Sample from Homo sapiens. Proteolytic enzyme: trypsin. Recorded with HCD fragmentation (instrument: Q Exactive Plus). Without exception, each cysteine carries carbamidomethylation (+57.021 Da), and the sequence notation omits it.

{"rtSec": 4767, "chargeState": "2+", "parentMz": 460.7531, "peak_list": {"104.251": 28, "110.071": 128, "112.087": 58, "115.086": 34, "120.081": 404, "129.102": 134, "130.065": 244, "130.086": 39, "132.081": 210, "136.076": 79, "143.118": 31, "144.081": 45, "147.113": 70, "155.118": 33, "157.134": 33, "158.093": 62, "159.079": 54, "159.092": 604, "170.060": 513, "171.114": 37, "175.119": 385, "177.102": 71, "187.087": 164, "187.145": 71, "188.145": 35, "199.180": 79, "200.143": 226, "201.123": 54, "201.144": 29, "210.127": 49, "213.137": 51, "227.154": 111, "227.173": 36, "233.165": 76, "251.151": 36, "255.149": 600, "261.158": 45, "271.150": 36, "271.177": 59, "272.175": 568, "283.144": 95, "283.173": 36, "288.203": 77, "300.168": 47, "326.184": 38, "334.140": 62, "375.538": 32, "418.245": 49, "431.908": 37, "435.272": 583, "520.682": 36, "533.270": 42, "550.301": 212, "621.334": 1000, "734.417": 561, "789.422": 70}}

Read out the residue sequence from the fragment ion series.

Taking the precursor at m/z 460.7531 with its charge of 2+, we get a neutral mass of 919.492 Da.

With water plus a proton (19.018) as the starting point, the y ladder from the C-terminus reads:
y1 175.119: +156.101 = R
y2 288.203: +113.084 = L/I
y3 435.272: +147.069 = F
y4 550.301: +115.029 = D
y5 621.334: +71.033 = A
y6 734.417: +113.083 = L/I
End of the y ladder to MH+: 186.08 = W

The peptide comes out as WLADFLR, calculated mass 919.492 Da. The steps do not tell L from I, so the letters chosen there are not shown by the ladders.

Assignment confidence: very strong
Fragment annotation: 621.334 (y_5+), 159.092 (immonium W), 435.272 (y_3+), 272.175 (a_2+), 734.417 (y_6+), 120.081 (immonium F), 175.119 (y_1+), 550.301 (y_4+), 288.203 (y_2+), 233.165 (internal-FL-CO), 334.140 (internal-ADF), 158.093 (y_1-NH3+), 271.177 (y_2-NH3+), 112.087 (immonium R-NH3), 418.245 (y_3-NH3+), 300.168 (b_2+), 261.158 (internal-FL), 533.270 (y_4-NH3+)